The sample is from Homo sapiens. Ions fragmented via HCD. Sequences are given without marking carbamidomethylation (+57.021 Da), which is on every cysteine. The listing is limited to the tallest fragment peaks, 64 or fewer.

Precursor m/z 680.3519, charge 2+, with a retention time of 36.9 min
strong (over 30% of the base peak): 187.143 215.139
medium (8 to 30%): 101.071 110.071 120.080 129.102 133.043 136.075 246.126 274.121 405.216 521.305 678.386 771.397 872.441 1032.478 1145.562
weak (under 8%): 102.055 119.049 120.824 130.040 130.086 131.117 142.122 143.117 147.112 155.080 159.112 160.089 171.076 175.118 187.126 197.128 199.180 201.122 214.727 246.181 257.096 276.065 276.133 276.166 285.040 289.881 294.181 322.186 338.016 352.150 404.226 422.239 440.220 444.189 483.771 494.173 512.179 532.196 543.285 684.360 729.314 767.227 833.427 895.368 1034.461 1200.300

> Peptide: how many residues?
The peptide has 11 residues.

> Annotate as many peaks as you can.
147.112 [y1]; 294.181 [y2]; 422.239 [y3]; 521.305 [y4]; 684.360 [y5]; 771.397 [y6]; 872.441 [y7]; 1032.478 [y8]; 1145.562 [y9]; 215.139 [b2]; 129.102 [y1-H2O]; 130.086 [y1-NH3]; 404.226 [y3-H2O]; 405.216 [y3-NH3]; 197.128 [b2-H2O]; 187.143 [a2]; 246.126 [internal-LC-CO]; 274.121 [internal-LC]; 276.133 [internal-QF]; 352.150 [internal-TSY]; 512.179 [internal-CTSY]; 101.071 [immonium Q]; 120.080 [immonium F]; 133.043 [immonium C(cam)]; 136.075 [immonium Y]

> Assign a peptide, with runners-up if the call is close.
1. TILCTSYVQFK (confident, 99%)